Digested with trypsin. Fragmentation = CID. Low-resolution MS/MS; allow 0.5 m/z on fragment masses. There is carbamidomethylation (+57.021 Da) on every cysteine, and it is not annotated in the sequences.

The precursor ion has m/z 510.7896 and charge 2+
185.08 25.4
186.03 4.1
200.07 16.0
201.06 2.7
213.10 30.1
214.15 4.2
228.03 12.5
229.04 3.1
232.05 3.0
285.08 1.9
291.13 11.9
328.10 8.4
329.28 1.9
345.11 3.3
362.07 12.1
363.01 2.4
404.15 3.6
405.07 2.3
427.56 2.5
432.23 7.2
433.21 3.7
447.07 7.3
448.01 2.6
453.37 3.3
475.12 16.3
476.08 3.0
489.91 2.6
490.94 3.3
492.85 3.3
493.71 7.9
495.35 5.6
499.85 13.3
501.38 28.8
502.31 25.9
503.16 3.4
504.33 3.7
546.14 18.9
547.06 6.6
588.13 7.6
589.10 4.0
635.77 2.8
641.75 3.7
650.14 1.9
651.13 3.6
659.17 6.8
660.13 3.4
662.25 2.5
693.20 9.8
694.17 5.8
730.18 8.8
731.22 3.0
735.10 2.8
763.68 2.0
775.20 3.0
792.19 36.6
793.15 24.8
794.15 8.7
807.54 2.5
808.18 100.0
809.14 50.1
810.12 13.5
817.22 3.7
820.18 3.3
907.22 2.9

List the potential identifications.
LVDFALASGK (99%)

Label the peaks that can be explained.
a2: 185.08
b2: 213.10
y3: 291.13
b3: 328.10
y4-NH3: 345.11
y4: 362.07
y4 iso1: 363.01
a4: 447.07
b4 or y5: 475.12
y6 or b5: 546.14
b6: 659.17
b6 iso1: 660.13
y7: 693.20
b7: 730.18
b7 iso1: 731.22
y8: 808.18
y8 iso1: 809.14
b8: 817.22
y9: 907.22

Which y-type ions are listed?
y3, y4, y7, y8 and y9.

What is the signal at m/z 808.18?
The peak at m/z 808.18 belongs to y8, i.e. the last 8 residues (DFALASGK), charge 1+.

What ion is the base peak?
m/z: 808.18 | Ion: y8 | Description: the last 8 residues (DFALASGK), charge 1+

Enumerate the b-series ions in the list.
b2, b3, b6, b7 and b8.